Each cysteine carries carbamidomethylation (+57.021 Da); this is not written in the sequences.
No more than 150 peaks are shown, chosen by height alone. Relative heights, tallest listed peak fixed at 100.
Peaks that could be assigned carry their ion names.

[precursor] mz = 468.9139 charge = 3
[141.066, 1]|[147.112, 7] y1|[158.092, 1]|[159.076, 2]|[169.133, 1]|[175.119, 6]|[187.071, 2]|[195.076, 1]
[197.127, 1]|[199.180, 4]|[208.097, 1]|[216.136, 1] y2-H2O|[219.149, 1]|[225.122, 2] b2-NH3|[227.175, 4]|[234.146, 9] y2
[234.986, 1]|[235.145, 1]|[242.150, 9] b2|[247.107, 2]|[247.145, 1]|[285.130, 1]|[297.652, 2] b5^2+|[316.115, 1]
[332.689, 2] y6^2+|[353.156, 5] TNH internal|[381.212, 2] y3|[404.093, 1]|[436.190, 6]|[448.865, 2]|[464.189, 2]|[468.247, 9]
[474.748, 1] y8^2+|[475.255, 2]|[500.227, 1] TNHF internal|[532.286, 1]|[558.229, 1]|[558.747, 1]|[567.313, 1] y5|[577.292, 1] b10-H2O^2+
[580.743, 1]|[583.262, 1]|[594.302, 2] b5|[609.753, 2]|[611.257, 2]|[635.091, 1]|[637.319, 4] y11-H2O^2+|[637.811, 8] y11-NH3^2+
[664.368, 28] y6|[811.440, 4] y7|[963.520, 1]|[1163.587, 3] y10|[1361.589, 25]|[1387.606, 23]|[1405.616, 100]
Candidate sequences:
* LQTNHFPVSFSK (confidence 0.99)
PTMs: none
Elemental formula: C65H97N17O18
Explained intensity: 30%
Backbone bonds with an ion: 8 of 11
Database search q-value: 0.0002
Source protein: glutamine--fructose-6-phosphate transaminase (isomerizing) (gfat-1, Q19130)
Protein positions: 214-225
Species: Caenorhabditis elegans
Precursor neutral mass: 1403.720 Da
Residues whose order the peaks leave open: L1-Q2, T3-N4, V8-S9

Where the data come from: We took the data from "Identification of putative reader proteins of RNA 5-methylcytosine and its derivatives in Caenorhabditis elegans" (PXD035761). Sample origin: Caenorhabditis elegans. Experimental condition: material: whole worm lysate, RNA bait pulldown; time: gravid adult; medium: NGM plates with E. coli HB101. The peptides come from proteins digested with trypsin. For these measurements the instrument was Q Exactive. The software merged each recognised isotope cluster into one peak at charge 1.